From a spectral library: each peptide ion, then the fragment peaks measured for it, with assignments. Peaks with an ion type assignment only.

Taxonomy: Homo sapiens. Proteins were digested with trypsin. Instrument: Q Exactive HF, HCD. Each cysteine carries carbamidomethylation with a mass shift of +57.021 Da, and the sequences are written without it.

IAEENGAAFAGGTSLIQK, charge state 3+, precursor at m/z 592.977
129.066 / 0.07 internal-GA;
129.103 / 0.11 y1-18;
130.087 / 0.06 y1-17;
147.113 / 0.11 y1;
157.134 / 0.11 a2;
185.128 / 0.12 b2;
191.118 / 0.18 internal-AF-28;
201.087 / 0.07 internal-AE;
219.113 / 0.12 internal-AF;
242.151 / 0.08 internal-IQ;
243.108 / 0.08 internal-NGA;
257.161 / 0.19 y2-18;
258.144 / 0.23 y2-17;
275.171 / 0.28 y2;
388.257 / 0.23 y3;
393.230 / 0.12 y8-18^2;
501.344 / 0.11 y4;
511.293 / 0.12 y10^2;
588.370 / 0.20 y5;
597.255 / 0.07 b6-17;
614.268 / 0.11 b6;
668.287 / 0.10 b7-17;
685.317 / 0.18 b7;
689.416 / 0.09 y6;
738.346 / 0.07 b8-18;
739.325 / 0.18 b8-17;
746.443 / 0.24 y7;
756.352 / 0.30 b8;
785.452 / 0.15 y8-18;
803.461 / 1.00 y8;
856.484 / 0.10 y9-18;
874.499 / 0.41 y9;
886.400 / 0.06 b9-17;
903.421 / 0.08 b9;
1021.557 / 0.08 y10
Estimated confidence: confident